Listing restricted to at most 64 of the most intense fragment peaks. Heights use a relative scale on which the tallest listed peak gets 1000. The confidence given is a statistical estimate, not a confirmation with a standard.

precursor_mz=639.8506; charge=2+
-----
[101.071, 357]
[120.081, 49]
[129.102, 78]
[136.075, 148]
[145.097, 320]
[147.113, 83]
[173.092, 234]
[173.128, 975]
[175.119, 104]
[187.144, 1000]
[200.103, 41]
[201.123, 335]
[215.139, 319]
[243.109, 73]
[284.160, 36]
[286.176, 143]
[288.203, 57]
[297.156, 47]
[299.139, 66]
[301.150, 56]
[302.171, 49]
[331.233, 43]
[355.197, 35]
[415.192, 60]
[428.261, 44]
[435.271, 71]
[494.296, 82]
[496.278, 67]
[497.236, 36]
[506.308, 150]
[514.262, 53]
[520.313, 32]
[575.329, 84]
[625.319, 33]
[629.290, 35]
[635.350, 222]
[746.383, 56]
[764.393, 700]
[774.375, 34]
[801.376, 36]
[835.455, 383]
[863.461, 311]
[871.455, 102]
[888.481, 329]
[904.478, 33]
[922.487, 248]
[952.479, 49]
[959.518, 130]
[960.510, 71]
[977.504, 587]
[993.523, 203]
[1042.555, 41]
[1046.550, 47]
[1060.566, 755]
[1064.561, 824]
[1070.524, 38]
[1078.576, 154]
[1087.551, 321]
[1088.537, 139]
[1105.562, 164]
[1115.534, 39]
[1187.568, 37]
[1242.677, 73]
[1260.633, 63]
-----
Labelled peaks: 129.102 y1-H2O+ | 136.075 imm Y | 147.113 y1+ | 187.144 a2+ | 215.139 b2+ | 286.176 b3+ | 496.278 y4+ | 625.319 y5+ | 835.455 y7+ | 904.478 y8-H2O+ | 922.487 y8+ | 993.523 y9+ | 1046.550 y10-H2O+ | 1064.561 y10+
Best match: TIAASPLEYSVK
Probability: 99%
Elemental formula: C58H95N13O19
Calculated mass: 1277.6867 Da

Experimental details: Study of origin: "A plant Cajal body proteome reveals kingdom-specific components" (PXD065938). The sample was obtained from Nicotiana benthamiana. Proteolysis was carried out with trypsin. Multiply charged fragments may be listed at their singly charged m/z, since the data were charge-deconvoluted.